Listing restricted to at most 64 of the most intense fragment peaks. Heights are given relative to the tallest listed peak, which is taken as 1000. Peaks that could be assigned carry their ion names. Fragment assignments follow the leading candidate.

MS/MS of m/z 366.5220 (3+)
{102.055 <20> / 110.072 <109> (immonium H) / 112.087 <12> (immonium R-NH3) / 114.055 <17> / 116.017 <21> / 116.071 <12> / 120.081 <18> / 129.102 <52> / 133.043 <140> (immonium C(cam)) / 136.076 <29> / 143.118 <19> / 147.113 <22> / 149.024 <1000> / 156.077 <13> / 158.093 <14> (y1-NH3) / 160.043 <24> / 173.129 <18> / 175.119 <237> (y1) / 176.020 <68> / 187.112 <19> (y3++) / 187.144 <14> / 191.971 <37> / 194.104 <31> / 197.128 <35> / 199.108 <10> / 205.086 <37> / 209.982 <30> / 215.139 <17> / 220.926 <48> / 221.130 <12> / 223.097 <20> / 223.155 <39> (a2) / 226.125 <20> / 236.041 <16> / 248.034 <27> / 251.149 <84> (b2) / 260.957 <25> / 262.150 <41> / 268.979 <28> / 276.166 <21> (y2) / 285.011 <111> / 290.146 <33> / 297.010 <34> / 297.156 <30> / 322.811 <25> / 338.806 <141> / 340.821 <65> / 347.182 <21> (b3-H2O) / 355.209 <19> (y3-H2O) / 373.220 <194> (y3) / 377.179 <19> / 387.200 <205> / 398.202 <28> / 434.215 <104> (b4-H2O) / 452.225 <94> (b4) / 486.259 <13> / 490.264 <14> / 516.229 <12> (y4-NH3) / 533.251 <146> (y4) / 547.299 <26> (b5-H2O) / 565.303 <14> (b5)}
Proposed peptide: HLNSIC[+57.0215]PTR
Conf.: very high, 99%
Lower-ranked matches: none in contention
Chemical formula: C45H76N16O14S | Explained intensity: 34% | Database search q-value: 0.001 | Order taken from the database: H1-L2, N3-S4

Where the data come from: The proteins had been digested by trypsin. Recorded on Orbitrap Fusion. Charge deconvolution was applied to those fragments whose charge was readable.